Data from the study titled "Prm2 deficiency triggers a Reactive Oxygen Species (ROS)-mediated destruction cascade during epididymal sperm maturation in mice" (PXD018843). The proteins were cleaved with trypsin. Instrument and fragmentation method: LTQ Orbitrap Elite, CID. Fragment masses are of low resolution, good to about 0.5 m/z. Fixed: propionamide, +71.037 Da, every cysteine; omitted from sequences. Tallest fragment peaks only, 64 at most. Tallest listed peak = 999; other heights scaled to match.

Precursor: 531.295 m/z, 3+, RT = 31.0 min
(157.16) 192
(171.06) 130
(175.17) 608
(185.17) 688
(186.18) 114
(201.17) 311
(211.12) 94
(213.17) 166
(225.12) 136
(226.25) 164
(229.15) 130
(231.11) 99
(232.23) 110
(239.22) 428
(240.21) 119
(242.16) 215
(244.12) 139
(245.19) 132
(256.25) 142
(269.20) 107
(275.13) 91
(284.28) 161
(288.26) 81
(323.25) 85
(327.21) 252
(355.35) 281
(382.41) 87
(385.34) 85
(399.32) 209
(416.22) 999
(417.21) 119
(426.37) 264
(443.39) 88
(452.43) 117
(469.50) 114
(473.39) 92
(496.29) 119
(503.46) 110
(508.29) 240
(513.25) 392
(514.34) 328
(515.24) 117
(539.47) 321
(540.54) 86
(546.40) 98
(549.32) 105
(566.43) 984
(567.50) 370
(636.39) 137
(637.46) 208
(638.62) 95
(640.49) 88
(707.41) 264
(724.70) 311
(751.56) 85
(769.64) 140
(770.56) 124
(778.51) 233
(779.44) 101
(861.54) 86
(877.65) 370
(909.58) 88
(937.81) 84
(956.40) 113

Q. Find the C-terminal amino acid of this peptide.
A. Lysine, K.

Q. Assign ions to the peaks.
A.
| m/z | ion |
|---|---|
| 469.50 | y_4 |
| 566.43 | y_5 +P |
| 637.46 | y_6 +A |
| 724.70 | y_7 +S |
| 226.25 | b_3 +PGA |
| 355.35 | b_4 +E |
| 426.37 | b_5 +A |
| 539.47 | b_6 +L |
| 640.49 | b_7 +T |
| 385.34 | b_8^2 +E |
| 452.43 | y_4-NH3 |
| 751.56 | b_8-H2O |
| 540.54 | b_6+i |
| 567.50 | y_5+i |
| 638.62 | y_6+i |

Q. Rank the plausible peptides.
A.
  PGAEALTEVSAPPKPK (prob. 99%)

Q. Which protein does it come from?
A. Expressed sequence BB014433 (BB014433, Q8C5R5), residues 159 to 174.

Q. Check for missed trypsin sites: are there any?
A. Zero.